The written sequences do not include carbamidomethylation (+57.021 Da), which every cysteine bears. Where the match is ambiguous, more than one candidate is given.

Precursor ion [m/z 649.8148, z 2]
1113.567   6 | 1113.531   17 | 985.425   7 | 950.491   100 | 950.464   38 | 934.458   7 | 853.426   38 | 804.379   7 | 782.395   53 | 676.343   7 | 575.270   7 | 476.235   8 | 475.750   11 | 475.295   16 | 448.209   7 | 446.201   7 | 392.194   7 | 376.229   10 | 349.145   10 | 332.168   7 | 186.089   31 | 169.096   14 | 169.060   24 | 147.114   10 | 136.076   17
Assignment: ANYPAFCVQTK
P(correct): 0.99
PTMs: only the fixed ones; Elemental formula: C58H87N15O17S; Calculated mass: 1297.6125 Da; Mass error: +2.0 ppm; Intensity explained: 60%; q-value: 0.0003; Stretches of unproven order: A1-N2, F6-C7, V8-T10
Fragment assignments: y6 782.40, y7 853.43, y8 950.46, b2 186.09, b2-17 169.06, y9 1113.53, Imm-Y 136.08, y4 475.30, y8(2+) 475.75, y1 147.11, b3 349.15, b4 446.20, int PAFCV 575.27

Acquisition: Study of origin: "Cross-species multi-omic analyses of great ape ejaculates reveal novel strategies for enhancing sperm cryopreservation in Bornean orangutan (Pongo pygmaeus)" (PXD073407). Species listed for the study: Pan troglodytes and Pongo pygmaeus. Sample details: material: sperm cells. Cleavage enzyme: trypsin. The experiment used Orbitrap Fusion as its mass spectrometer.